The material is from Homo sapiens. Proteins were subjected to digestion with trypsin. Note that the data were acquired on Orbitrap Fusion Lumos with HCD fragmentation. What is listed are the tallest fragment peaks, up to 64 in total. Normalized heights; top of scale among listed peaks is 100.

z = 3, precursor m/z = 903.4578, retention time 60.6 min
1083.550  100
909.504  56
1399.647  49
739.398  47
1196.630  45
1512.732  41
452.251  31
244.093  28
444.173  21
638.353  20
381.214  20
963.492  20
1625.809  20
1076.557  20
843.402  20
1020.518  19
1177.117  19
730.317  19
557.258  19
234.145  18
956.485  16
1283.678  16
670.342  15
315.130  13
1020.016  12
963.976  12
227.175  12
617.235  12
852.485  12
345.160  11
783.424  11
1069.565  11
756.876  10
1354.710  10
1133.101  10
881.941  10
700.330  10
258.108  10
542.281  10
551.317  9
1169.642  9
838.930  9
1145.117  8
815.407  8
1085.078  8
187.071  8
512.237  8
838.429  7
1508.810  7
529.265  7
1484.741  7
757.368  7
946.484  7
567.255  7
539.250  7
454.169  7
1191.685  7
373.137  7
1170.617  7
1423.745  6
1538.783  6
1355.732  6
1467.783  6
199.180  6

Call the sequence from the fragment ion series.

The uncharged mass of the precursor at m/z 903.4578 (3+) is 2707.352 Da.

y ladder from the C-terminus, baseline water + proton = 19.018:
y2 234.145: +215.127 = a gap that fits K + S (order open)
y3 381.214: +147.069 = F
y4 452.251: +71.037 = A
y5 551.317: +99.066 = V
y6 638.353: +87.036 = S
y7 739.398: +101.045 = T
y8 852.485: +113.087 = L/I
y9 909.504: +57.019 = G
y? 1083.550: +174.046 = perhaps S + S
y? 1196.630: +113.080 = L/I
y? 1423.745: +227.115 = a gap that fits L/I + N, or Q + V (order open)
y? 1538.783: +115.038 = D
From: last y ion; to: whole peptide (MH+); difference: 1169.58 = an unresolved gap

We read the b series from the N-terminus, starting from a proton (1.007):
b? 187.071: +186.064 = a gap that fits W, or A + D, or E + G (order open)
b? 315.130: +128.059 = Q
b? 444.173: +129.043 = E
b? 557.258: +113.085 = L/I
b? 670.342: +113.084 = L/I
b? 783.424: +113.082 = L/I
b? 946.484: +163.060 = Y
b? 1399.647: +453.163 = an unresolved gap
b? 1512.732: +113.085 = L/I
b? 1625.809: +113.077 = L/I

Across the two ladders, b 946.484 to the complement of y 1538.783: 224.10 = a gap that fits H + S (order open)
Across the two ladders, b 1399.647 to the complement of y 1423.745: 114.03 = N

Result: (186.064 Da)QELLLY(224.10 Da)DNLL(174.046 Da)GLTSVAF(215.127 Da), incomplete where a mass is shown. Mass does not tell L from I, so L stands for either.

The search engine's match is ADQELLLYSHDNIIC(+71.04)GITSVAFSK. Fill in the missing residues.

AD accounts for the 186.064 gap (calc. 186.064).
SH accounts for the 224.10 gap (calc. 224.091).
C(+71.04) accounts for the 174.046 gap (calc. 174.046).
SK accounts for the 215.127 gap (calc. 215.127).
Peptide mass: 2707.353 Da (calculated).

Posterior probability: 0.90
Identified fragments: 187.07 is b2 | 199.18 is internal-LL-CO | 227.18 is internal-LL | 234.15 is y2 | 244.09 is internal-DQ | 258.11 is internal-QE | 315.13 is b3 | 345.16 is internal-IC(+71.04)G | 373.14 is internal-DQE | 381.21 is y3 | 444.17 is b4 | 452.25 is y4 | 454.17 is internal-SHDN | 529.27 is a5 | 539.25 is b5-H2O | 542.28 is y10++ | 551.32 is y5 | 557.26 is b5 | 638.35 is y6 | 670.34 is b6 | 700.33 is b12++ | 739.40 is y7 | 756.88 is b13++ | 783.42 is b7 | 838.43 is y15++ | 838.93 is y15++ isotope | 852.49 is y8 | 881.94 is y16++ | 909.50 is y9 | 946.48 is b8 | 1020.02 is y18++ | 1020.52 is y18++ isotope | 1076.56 is y19++ | 1083.55 is y10 | 1133.10 is y20++ | 1196.63 is y11 | 1399.65 is b12 | 1423.75 is y13 | 1484.74 is a13 | 1512.73 is b13 | 1538.78 is y14 | 1625.81 is b14